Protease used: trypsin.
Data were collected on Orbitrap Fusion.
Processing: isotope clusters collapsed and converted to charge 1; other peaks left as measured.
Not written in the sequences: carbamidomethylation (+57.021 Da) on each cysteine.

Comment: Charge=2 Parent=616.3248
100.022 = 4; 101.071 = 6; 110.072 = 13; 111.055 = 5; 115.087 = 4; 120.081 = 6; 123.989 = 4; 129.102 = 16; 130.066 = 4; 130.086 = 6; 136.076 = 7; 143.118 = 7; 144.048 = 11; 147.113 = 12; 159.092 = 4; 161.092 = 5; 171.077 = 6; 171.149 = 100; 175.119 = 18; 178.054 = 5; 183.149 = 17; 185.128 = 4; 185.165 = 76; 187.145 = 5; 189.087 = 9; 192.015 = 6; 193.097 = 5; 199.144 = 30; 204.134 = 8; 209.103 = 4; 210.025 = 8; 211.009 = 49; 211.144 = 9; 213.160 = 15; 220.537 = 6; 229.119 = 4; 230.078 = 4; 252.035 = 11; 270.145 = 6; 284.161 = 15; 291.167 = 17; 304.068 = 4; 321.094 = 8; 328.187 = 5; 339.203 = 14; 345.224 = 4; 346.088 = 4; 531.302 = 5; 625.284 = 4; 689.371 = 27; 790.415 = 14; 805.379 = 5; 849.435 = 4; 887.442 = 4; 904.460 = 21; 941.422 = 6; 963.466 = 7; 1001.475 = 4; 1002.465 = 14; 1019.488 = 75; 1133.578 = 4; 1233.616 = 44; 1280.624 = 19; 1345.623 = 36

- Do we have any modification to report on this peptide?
  No, nothing to report.

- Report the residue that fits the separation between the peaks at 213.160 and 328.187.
  Measured gap 115.027 versus residue mass 115.027: a match to aspartate (D).

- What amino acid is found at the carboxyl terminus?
  The residue is arginine (R).

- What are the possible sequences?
  VIDNTGTWGIR
Estimated confidence: very strong

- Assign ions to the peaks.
  159.09  W immonium
175.12  y1
185.17  a2
213.16  b2
328.19  b3
345.22  y3
531.30  y4
689.37  y6
790.42  y7
904.46  y8
1001.48  y9-H2O
1002.47  y9-NH3
1019.49  y9

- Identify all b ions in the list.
  b2 and b3.

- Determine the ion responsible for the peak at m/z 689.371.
  m/z 689.371, ion y6, the last 6 residues (GTWGIR), charge 1+.